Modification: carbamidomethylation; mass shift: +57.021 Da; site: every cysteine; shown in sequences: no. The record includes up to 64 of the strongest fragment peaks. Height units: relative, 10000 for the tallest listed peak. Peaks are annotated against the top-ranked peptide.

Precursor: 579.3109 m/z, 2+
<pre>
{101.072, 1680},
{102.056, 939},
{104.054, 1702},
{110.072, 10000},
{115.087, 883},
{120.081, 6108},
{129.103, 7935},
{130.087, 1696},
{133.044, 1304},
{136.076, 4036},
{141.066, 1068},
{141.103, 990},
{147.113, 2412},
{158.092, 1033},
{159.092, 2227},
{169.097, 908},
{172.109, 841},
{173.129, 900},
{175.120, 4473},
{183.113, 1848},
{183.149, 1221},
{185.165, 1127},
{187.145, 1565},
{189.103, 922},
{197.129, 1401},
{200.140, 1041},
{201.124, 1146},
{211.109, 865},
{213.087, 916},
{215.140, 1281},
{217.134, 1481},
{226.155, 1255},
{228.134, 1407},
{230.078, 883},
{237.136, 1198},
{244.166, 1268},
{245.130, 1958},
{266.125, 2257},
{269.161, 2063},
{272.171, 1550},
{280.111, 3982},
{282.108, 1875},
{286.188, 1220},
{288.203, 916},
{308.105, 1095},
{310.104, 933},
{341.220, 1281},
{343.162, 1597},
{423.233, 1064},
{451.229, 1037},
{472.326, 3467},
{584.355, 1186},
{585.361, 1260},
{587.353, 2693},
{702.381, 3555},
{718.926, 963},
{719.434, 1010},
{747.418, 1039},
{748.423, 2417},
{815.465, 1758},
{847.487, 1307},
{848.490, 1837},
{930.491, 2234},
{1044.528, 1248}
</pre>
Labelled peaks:
- 175.120: y1
- 288.203: y2
- 472.326: y4
- 587.353: y5
- 702.381: y6
- 815.465: y7
- 930.491: y8
- 1044.528: y9
- 228.134: b2
- 343.162: b3
- 158.092: y1-NH3
- 211.109: b2-NH3
- 200.140: a2
Proposed sequence: INDIDDAILR
Confidence in the match: secure
Mods: none
Molecular formula: C49H84N14O18
Monoisotopic mass: 1156.6088 Da
Precursor error: -1.3 ppm
Intensity explained: 22%
Cleavages seen: 8 of 9
From protein: ATPase family AAA domain-containing protein 1 (NCU07988, Q7SAQ2)
Taxon: Neurospora crassa

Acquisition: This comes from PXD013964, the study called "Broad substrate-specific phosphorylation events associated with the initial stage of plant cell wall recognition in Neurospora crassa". The origin of the sample is Neurospora crassa. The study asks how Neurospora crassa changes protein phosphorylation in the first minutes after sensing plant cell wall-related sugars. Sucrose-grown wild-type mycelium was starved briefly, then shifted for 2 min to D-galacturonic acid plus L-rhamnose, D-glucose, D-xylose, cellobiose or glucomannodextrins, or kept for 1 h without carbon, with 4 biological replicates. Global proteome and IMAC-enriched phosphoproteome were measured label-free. The sample: strain: FGSC 2489; genotype: wild type; medium: Vogel's salts, pre-grown on 2% sucrose; treatment: cellobiose; dose: 0.5%; time: 2 minute. Digested with trypsin. Analysis was carried out on Q Exactive.